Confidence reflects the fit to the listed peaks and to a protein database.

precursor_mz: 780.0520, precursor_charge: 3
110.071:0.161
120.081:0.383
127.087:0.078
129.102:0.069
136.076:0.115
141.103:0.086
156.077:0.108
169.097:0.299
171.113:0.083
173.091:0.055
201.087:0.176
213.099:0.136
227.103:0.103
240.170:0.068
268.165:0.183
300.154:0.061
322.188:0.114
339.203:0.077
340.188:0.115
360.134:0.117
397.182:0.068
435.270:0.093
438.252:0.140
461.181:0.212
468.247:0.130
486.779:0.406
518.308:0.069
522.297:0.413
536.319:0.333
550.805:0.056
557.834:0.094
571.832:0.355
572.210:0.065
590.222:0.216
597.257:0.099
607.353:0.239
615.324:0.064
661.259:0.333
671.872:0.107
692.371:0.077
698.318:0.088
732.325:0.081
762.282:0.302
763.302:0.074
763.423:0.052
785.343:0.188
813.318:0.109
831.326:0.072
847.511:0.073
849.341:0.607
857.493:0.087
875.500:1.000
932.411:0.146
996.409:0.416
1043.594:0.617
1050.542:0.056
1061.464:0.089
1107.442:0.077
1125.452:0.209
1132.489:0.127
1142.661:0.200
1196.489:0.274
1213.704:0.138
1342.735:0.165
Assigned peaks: 110.071 = immonium H, 120.081 = immonium F, 141.103 = int(PA-CO), 156.077 = y1, 169.097 = int(PA), 171.113 = int(AV), 173.091 = int(TA), 201.087 = int(AE), 213.099 = y2, 227.103 = int(PE), 268.165 = int(PAV), 300.154 = int(VAE), 322.188 = b3, 339.203 = int(PAVA), 340.188 = int(PEL), 360.134 = y3, 397.182 = y4-CH4SO, 435.270 = b4, 438.252 = b8 2+, 461.181 = y4, 468.247 = int(PAVAE), 486.779 = b9 2+, 518.308 = b5-H2O, 522.297 = b10 2+, 536.319 = b5, 571.832 = b11 2+, 572.210 = y5-H2O, 590.222 = y5, 607.353 = b12 2+, 661.259 = y6, 671.872 = b13 2+, 732.325 = y14 2+, 785.343 = y8-CH4SO, 831.326 = y8-H2O, 849.341 = y8, 857.493 = b8-H2O, 875.500 = b8, 932.411 = y9-CH4SO, 996.409 = y9, 1043.594 = b10, 1107.442 = y10-H2O, 1125.452 = y10, 1132.489 = y11-CH4SO, 1142.661 = b11, 1196.489 = y11, 1213.704 = b12, 1342.735 = b13
ID: LAHLTPELPAVAEFSTAETM(ox)GH
Estimated probability: 99%
Precursor error: +1.3 ppm
Explained intensity: 86%
Bond coverage: 16 of 21
Neutral mass: 2337.134 Da
Stretches of unproven order: L1-H3, P6-L8, S15-T16

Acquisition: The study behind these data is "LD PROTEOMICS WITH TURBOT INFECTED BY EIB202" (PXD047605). Derived from Scophthalmus maximus. Conditions of this sample: material: liver lipid droplets; time: 48 hours post-injection; treatment: PBS injection (control). Enzyme: trypsin. Peptides were fragmented with HCD and the spectra were recorded on Q Exactive HF.